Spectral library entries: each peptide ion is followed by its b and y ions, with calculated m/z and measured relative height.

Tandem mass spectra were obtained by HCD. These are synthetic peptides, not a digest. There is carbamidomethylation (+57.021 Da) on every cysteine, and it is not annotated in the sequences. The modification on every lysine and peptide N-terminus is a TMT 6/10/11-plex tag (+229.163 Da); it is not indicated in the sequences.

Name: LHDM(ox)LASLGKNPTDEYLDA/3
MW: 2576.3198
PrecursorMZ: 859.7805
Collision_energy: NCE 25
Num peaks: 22
205.082 10 y2
318.166 10 y3
371.691 19 b4++
428.233 29 b5++
463.752 43 b6++
507.268 19 b7++
563.810 5 b8++
592.321 5 b9++
595.340 5 b3
770.950 62 b10++
827.971 100 b11++
855.460 5 b5
923.399 14 y8
926.497 10 b6
927.021 19 b13++
984.535 19 b14++
1013.529 5 b7
1037.442 5 y9
1049.056 33 b15++
1130.588 33 b16++
1187.130 10 b17++
1451.722 5 y11

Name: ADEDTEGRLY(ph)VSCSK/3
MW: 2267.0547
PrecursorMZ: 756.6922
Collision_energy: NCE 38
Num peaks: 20
301.207 33 b1
376.276 100 y1
416.234 59 b2
463.308 35 y2
545.277 20 b3
552.262 43 b8++
623.338 24 y3
660.304 96 b4
661.331 27 y8++
689.841 84 y9++
710.370 81 y4
761.352 15 b5
804.886 87 y11++
809.439 32 y5
862.400 24 y12++
890.394 41 b6
926.921 20 y13++
947.416 16 b7
1052.469 18 y6
1165.553 13 y7

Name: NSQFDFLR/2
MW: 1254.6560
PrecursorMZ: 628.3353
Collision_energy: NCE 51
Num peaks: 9
175.119 100 y1
288.203 7 y2
344.213 38 b1
431.245 33 b2
435.271 27 y3
550.298 3 y4
559.304 34 b3
706.372 5 b4
821.399 19 b5

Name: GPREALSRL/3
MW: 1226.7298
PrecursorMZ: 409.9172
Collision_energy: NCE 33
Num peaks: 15
132.102 12 y1
244.663 4 y4++
270.676 49 b3++
280.182 5 y5++
287.192 75 b1
335.198 22 b4++
370.716 22 b5++
375.235 100 y3
427.258 27 b6++
470.774 42 b7++
471.280 46 y8++
488.319 50 y4
559.356 48 y5
688.399 26 y6
940.541 3 b7

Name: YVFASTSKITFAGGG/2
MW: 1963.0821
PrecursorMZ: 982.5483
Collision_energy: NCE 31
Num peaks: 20
393.234 84 b1
492.302 82 b2
639.370 55 b3
671.892 48 b8++
710.407 34 b4
728.434 78 b9++
778.958 100 b10++
797.440 13 b5
852.492 98 b11++
888.011 93 b12++
916.522 53 b13++
945.032 28 b14++
979.577 11 y8
1066.609 13 y9
1167.657 9 y10
1254.689 26 y11
1325.726 23 y12
1342.777 10 b8
1472.795 45 y13
1571.863 18 y14

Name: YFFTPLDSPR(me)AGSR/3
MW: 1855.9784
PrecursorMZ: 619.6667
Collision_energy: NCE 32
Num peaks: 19
175.119 6 y1
319.172 2 y3
329.193 3 y6++
372.709 100 y7++
390.210 4 y4
393.234 9 b1
430.223 2 y8++
535.291 7 y10++
540.302 10 b2
585.815 3 y11++
659.349 5 y12++
687.370 13 b3
732.883 11 y13++
744.411 6 y7
788.418 19 b4
841.941 4 b13++
998.555 1 b6
1069.575 2 y10
1113.582 15 b7

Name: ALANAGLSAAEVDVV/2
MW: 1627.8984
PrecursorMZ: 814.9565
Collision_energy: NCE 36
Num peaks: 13
217.155 8 y2
301.207 15 b1
414.291 11 b2
485.328 15 b3
599.371 26 b4
670.409 33 b5
727.430 100 b6
840.514 43 b7
927.546 32 b8
998.583 17 b9
1069.620 11 b10
1198.663 16 b11
1412.758 8 b13

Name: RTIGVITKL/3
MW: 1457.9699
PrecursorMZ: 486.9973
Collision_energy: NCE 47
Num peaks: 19
132.102 9 y1
193.639 19 b1++
244.163 22 b2++
300.705 7 b3++
329.216 70 b4++
378.750 28 b5++
386.271 46 b1
435.292 18 b6++
485.816 5 b7++
487.319 15 b2
489.360 91 y2
590.407 100 y3
600.403 12 b3
657.424 58 b4
703.492 24 y4
756.493 36 b5
859.581 3 y6
869.577 7 b6
970.625 11 b7

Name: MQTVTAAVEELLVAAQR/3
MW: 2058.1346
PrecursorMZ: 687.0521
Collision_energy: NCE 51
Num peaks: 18
175.119 48 y1
303.178 8 y2
361.211 42 b1
374.215 17 y3
445.252 32 y4
489.269 68 b2
544.320 35 y5
590.317 100 b3
657.404 23 y6
689.385 45 b4
770.488 10 y7
790.433 52 b5
861.470 43 b6
899.531 7 y8
932.507 40 b7
1028.573 5 y9
1031.576 4 b8
1160.618 2 b9

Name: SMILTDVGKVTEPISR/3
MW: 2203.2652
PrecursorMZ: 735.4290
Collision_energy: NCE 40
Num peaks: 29
175.119 64 y1
262.151 12 y2
317.202 59 b1
375.235 2 y3
448.243 78 b2
472.288 100 y4
561.327 68 b3
579.856 3 y8++
601.330 9 y5
608.367 7 y9++
657.901 27 y10++
674.411 33 b4
702.378 20 y6
751.954 4 b10++
765.938 4 y12++
775.459 10 b5
801.446 13 y7
822.480 4 y13++
867.000 7 b12++
890.485 44 b6
915.526 2 b13++
989.554 10 b7
1015.584 8 b15++
1046.575 4 b8
1215.726 7 y9
1314.794 6 y10
1429.821 3 y11
1530.869 3 y12
1643.953 3 y13

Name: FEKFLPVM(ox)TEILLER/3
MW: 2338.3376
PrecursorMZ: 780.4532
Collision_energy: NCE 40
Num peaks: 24
175.119 47 y1
304.162 6 y2
377.239 12 b1
417.246 6 y3
432.273 34 b3++
505.807 89 b4++
530.330 10 y4
562.349 100 b5++
610.876 12 b6++
643.414 22 y5
660.410 27 b7++
733.928 3 b8++
738.910 2 y12++
772.456 25 y6
784.452 3 b9++
848.973 7 b10++
863.539 10 b3
873.504 24 y7
1010.608 16 b4
1020.539 2 y8
1123.692 15 b5
1216.661 4 y10
1319.813 2 b7
1963.114 2 y14

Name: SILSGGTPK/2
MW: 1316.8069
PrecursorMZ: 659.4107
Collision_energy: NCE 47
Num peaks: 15
316.202 15 y4++
317.202 100 b1
376.276 17 y1
430.286 43 b2
473.328 59 y2
543.370 17 b3
574.376 3 y3
630.402 7 b4
631.398 4 y4
687.424 5 b5
688.419 5 y5
744.445 10 b6
775.451 6 y6
845.493 3 b7
888.535 2 y7

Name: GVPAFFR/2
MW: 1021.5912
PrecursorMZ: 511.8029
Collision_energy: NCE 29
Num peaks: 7
175.119 62 y1
287.192 12 b1
386.260 62 b2
554.350 62 b4
637.346 62 y5
701.418 100 b5
848.487 38 b6